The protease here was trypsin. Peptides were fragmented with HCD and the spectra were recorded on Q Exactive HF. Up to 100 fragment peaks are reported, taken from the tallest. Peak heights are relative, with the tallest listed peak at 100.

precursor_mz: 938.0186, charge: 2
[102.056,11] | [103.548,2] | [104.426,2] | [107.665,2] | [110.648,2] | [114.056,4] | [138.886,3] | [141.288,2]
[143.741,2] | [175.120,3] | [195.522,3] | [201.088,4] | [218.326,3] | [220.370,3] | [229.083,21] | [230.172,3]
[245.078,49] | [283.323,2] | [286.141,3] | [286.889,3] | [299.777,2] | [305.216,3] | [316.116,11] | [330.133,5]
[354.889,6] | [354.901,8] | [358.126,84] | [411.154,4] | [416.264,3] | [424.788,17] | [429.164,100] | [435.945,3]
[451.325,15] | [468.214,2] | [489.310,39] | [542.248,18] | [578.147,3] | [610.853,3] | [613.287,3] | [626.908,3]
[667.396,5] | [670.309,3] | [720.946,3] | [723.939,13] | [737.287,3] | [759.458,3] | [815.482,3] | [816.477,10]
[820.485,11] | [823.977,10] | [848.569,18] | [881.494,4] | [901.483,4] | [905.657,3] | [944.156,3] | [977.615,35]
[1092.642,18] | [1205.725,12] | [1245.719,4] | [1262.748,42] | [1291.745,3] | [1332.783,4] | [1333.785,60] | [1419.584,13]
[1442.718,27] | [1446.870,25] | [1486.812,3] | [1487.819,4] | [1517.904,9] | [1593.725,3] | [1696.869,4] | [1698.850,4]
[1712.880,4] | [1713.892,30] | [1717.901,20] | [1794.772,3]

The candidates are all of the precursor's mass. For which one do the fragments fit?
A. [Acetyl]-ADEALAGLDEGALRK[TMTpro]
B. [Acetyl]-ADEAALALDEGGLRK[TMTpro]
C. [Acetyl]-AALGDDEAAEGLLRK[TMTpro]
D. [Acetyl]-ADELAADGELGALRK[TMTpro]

A fits best. How many b and y ions does each candidate match? 21 for A, 13 for B, 3 for C and 14 for D.

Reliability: very high, 99%
Fragment ions: imm. E 102.056 | b1 114.056 | a2 201.088 | b2 229.083 | DE internal 245.078 | GLD internal 286.141 | intact tag 305.216 | DEA internal 316.116 | a3 330.133 | b3 358.126 | b4-H2O 411.154 | b4 429.164 | y1 451.325 | b5 542.248 | b6 613.287 | y10++ 667.396 | b7 670.309 | y11++ 723.939 | y12++ 759.458 | y13++ 823.977 | y5 848.569 | y14++ 881.494 | y6 977.615 | y7 1092.642 | y8 1205.725 | y9-NH3 1245.719 | y9 1262.748 | y10 1333.785 | y11 1446.870 | y12 1517.904